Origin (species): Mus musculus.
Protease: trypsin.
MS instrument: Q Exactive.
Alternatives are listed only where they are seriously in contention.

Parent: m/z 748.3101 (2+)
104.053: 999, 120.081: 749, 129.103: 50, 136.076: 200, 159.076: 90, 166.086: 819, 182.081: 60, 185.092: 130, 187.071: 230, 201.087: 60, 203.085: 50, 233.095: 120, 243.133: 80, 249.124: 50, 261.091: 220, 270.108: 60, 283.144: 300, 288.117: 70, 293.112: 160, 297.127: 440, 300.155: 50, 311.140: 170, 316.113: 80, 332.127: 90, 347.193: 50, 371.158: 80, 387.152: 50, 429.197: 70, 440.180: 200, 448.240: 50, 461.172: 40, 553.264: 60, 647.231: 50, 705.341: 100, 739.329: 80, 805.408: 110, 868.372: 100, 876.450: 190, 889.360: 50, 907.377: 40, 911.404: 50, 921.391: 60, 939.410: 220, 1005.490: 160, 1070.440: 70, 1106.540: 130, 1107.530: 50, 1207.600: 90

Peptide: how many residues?
A total of 12 residues.

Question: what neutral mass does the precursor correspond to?
1494.606 Da, which is the difference m/z − 1.00728 multiplied by 2.

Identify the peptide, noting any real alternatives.
FYELGEEAMEMF (99%)

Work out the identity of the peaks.
104.053 → imm M
120.081 → imm F
136.076 → imm Y
159.076 → internal GE-CO
166.086 → y1
187.071 → internal GE
201.087 → internal EA
203.085 → internal AM
233.095 → internal ME-CO
243.133 → internal EL
261.091 → internal ME
283.144 → a2
293.112 → internal YE
297.127 → y2
300.155 → internal ELG
311.140 → b2
316.113 → internal GEE
332.127 → internal EAM
387.152 → internal GEEA
429.197 → internal ELGE
440.180 → b3
461.172 → internal EEAM
553.264 → b4
739.329 → b6
868.372 → b7
921.391 → b8-H2O
939.410 → b8
1070.440 → b9

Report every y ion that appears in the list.
y1 and y2.